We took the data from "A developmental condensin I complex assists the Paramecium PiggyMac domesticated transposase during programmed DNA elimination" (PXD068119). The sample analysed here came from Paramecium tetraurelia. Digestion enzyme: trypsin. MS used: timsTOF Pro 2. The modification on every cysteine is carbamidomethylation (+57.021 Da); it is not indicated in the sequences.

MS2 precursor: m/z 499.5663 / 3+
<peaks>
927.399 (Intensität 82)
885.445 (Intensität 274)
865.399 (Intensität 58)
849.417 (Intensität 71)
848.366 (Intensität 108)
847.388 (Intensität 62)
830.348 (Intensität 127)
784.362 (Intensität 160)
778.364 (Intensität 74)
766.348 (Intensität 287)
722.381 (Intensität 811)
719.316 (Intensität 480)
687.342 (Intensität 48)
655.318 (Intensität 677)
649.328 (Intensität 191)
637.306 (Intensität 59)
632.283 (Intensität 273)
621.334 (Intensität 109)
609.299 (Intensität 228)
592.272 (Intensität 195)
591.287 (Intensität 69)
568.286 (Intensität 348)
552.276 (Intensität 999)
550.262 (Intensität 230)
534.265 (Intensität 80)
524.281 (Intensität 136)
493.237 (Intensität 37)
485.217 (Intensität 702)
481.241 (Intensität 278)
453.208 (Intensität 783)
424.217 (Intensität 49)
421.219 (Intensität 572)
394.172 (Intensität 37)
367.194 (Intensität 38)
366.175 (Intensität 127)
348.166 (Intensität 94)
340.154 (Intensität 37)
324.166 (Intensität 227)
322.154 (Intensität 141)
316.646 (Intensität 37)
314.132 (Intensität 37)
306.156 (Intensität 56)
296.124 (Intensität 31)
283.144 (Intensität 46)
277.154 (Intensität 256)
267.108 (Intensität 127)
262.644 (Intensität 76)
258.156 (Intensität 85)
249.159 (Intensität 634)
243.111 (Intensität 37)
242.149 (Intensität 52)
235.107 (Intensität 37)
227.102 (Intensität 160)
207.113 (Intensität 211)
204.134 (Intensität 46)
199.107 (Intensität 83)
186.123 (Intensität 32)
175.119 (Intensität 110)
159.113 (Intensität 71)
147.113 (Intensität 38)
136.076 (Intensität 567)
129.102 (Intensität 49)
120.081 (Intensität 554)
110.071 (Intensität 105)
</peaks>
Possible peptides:
1. SVHEVPESFYM[Oxidation]R (high, 99%)
Chemical formula: C66H97N17O21S | Bond coverage: 9 of 11 | Source protein: PiggyBac transposable element-derived protein domain-containing protein (GSPATT00016627001, A0DFJ7) | Measured neutral mass: 1495.677 Da
Fragment annotation:
| m/z | ion |
|---|---|
| 110.071 | immonium H |
| 120.081 | immonium F |
| 136.076 | immonium Y |
| 159.113 | a2 |
| 175.119 | y1 |
| 199.107 | int. PE-CO |
| 207.113 | int. SF-CO |
| 227.102 | int. PE |
| 235.107 | int. SF |
| 243.111 | y3^2 |
| 258.156 | y2-CH4SO |
| 267.108 | int. HE |
| 296.124 | int. PES-H2O |
| 306.156 | b3-H2O |
| 314.132 | int. PES |
| 316.646 | y4^2 |
| 322.154 | y2 |
| 324.166 | b3 |
| 348.166 | int. VHE-H2O |
| 366.175 | int. VHE |
| 421.219 | y3-CH4SO |
| 453.208 | b4 |
| 485.217 | y3 |
| 524.281 | a5 |
| 534.265 | b5-H2O |
| 552.276 | b5 |
| 568.286 | y4-CH4SO |
| 621.334 | a6 |
| 632.283 | y4 |
| 649.328 | b6 |
| 655.318 | y5-CH4SO |
| 719.316 | y5 |
| 778.364 | b7 |
| 784.362 | y6-CH4SO |
| 830.348 | y6-H2O |
| 847.388 | b8-H2O |
| 848.366 | y6 |
| 865.399 | b8 |
| 927.399 | y7-H2O |